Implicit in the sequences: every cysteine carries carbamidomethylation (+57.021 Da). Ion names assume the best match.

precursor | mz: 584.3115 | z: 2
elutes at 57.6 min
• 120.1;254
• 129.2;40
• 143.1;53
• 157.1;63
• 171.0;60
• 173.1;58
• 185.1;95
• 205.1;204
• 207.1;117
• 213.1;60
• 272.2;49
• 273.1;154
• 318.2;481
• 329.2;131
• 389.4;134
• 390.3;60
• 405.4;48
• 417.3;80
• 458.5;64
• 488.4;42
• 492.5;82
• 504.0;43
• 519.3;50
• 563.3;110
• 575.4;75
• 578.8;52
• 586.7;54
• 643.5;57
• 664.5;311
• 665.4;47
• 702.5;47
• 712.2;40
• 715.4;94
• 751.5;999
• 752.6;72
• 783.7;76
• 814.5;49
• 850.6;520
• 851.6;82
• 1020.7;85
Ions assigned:
| m/z | ion |
|---|---|
| 157.1 | y1-H2O+ |
| 205.1 | b2+ |
| 272.2 | y2+ |
| 318.2 | b3+ |
| 329.2 | y3+ |
| 389.4 | a4+ |
| 417.3 | b4+ |
| 492.5 | y4+ |
| 563.3 | y5+ |
| 575.4 | parent-H2O++ |
| 664.5 | y6+ |
| 665.4 | y6+ iso1 |
| 751.5 | y7+ |
| 752.6 | y7+ iso1 |
| 850.6 | y8+ |
| 851.6 | y8+ iso1 |
| 1020.7 | y10+ |
Plausible peptides:
- FGLVSTAYGPR | confident
PTMs: none
Calculated mass: 1166.6084 Da
Matched intensity: 68%
Bonds covered: 9 of 10
Neutral mass: 1166.608 Da
Order taken from the database: P10-R11

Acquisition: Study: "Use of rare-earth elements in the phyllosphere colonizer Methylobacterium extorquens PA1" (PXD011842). Biological source: Methylorubrum extorquens PA1. Sample conditions: strain: PA1; material: bacterial cells. The digestion used trypsin. Measured on Orbitrap Fusion (HCD). Low-resolution MS/MS; allow 0.5 m/z on fragment masses.